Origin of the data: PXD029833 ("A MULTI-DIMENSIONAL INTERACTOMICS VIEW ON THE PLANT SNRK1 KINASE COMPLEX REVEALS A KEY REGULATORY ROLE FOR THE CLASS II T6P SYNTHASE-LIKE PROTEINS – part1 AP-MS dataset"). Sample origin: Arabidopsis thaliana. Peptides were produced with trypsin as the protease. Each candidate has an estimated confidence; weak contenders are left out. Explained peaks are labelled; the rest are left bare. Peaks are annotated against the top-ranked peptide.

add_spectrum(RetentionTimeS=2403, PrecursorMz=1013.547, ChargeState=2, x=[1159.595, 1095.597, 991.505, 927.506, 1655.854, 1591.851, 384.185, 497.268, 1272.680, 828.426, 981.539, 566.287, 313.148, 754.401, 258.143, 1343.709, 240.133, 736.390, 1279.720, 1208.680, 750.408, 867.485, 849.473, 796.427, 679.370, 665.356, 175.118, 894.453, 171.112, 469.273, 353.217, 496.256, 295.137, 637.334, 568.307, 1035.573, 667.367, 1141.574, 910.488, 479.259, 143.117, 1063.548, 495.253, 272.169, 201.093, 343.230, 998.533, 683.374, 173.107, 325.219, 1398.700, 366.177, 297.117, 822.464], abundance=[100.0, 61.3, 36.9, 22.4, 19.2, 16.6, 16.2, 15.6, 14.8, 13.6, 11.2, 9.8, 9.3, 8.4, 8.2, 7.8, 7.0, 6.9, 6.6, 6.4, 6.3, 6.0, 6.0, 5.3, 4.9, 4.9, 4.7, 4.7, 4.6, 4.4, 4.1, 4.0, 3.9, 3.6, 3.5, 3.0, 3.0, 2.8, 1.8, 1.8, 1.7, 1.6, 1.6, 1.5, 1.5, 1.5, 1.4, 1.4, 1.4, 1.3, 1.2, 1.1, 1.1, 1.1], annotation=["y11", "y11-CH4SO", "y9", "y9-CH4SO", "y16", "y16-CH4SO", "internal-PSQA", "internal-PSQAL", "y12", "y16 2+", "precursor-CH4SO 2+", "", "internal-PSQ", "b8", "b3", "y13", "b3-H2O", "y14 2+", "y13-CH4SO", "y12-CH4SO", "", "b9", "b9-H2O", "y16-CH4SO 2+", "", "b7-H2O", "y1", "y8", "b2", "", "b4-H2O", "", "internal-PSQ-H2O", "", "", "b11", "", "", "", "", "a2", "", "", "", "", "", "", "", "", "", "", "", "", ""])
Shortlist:
  AVSLPSQALPAPPPGHM[+15.9949]AIR: 95%
Molecular formula: C90H148N26O25S | Monoisotopic mass: 2025.0830 Da | Cleavages seen: 10 of 19 | Observed mass: 2025.079 Da